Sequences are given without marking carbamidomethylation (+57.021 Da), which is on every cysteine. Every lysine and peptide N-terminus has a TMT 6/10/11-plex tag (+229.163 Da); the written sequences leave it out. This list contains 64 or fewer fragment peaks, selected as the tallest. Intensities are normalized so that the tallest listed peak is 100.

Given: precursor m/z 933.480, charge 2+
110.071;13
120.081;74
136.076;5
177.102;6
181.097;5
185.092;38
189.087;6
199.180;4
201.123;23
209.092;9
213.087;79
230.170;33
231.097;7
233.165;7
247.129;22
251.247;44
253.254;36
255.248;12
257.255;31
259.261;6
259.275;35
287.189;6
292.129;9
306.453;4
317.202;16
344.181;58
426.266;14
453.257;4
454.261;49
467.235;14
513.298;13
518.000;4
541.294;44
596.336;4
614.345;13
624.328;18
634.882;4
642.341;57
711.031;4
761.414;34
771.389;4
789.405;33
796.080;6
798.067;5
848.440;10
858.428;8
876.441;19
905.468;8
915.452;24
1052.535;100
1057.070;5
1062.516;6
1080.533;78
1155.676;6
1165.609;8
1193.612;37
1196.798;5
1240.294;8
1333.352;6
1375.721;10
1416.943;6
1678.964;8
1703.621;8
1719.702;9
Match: SHSTFSGFLISEPDI
Match confidence: secure, 99%
Mods: only the fixed ones | Formula: C82[13C]4H129N18[15N]O27 | Intensity explained: 74% | Bonds covered: 11 of 14 | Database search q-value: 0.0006 | Residues whose order the peaks leave open: I10-E12, D14-I15
Marked peaks: 110.07 is imm H; 120.08 is imm F; 185.09 is int PD-28; 189.09 is int ST; 201.12 is int IS; 213.09 is int PD; 230.17 is intact tag; 247.13 is y2; 292.13 is int FSG; 317.20 is b1; 344.18 is y3; 426.27 is a2; 454.26 is b2; 467.24 is b7^2+; 513.30 is a3; 541.29 is b3; 614.35 is a4; 624.33 is b4-18; 642.34 is b4; 761.41 is a5; 789.41 is b5; 848.44 is a6; 858.43 is b6-18; 876.44 is b6; 915.45 is b7-18; 1052.54 is a8; 1062.52 is b8-18; 1080.53 is b8; 1193.61 is b9; 1375.72 is b11-18

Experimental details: Organism(s): Mytilus galloprovincialis. Sample conditions: run type: fraction series; material: hemocytes; tmt mix: 5 control and 5 Vibrio splendidus infected pools; fraction: high pH fraction 5. The digestion used trypsin. Run on LTQ Orbitrap Elite.